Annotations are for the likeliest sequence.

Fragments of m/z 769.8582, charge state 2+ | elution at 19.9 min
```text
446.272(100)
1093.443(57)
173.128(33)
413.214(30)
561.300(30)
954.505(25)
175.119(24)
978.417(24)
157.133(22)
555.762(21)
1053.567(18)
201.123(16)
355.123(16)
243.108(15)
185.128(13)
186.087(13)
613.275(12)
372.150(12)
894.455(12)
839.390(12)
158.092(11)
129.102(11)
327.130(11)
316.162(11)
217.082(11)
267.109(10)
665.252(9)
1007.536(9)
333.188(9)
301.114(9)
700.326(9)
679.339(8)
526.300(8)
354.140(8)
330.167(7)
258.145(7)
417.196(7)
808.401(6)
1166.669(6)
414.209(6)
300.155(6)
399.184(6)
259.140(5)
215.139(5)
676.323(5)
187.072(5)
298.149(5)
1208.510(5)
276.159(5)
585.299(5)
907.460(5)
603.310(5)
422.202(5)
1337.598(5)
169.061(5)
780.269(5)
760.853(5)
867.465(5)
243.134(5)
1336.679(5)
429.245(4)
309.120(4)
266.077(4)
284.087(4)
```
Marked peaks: 157.133 is a2, 158.092 is y1-17, 175.119 is y1, 185.128 is b2, 215.139 is LE-28 internal, 243.134 is LE internal, 259.140 is y2-17, 316.162 is y3-17, 333.188 is y3, 429.245 is y4-17, 446.272 is y4, 555.762 is y9^2, 561.300 is y5, 585.299 is b5, 613.275 is y10^2, 676.323 is y6, 700.326 is b6, 760.853 is precursor-18^2, 839.390 is y7, 978.417 is b8, 1093.443 is b9, 1208.510 is y10-17
Peptide candidates:
* ALEDRDYDDIGTR	confident
Modified residues: none
Molecular formula: C63H99N19O26
Error: +0.6 ppm
Bonds covered: 10 of 12
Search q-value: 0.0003
From protein: Uncharacterized protein (AA0117_g2692, A0A177DSR9)
Protein positions: 52-64
Observed mass: 1537.702 Da

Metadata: The sample: organism: Alternaria alternata; material: resting conidia. The protein sample was treated with trypsin for digestion. Acquired on Q Exactive.